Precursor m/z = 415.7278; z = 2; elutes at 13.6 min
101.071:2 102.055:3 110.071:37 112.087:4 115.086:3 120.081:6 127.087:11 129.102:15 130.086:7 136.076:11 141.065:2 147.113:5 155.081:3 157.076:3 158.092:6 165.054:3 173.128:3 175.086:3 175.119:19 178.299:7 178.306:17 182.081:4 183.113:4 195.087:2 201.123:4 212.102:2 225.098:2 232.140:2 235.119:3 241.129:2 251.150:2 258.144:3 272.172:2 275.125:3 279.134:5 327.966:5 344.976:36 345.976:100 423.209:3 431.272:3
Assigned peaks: no assignments
Call: unidentified
Measured neutral mass: 829.441 Da

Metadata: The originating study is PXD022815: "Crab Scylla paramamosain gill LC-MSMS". Origin (species): Scylla paramamosain. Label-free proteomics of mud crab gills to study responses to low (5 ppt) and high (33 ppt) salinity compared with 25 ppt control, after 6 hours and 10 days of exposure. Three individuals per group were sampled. Peptides were produced with trypsin as the protease. How were the spectra acquired? On Orbitrap Fusion Lumos, using HCD.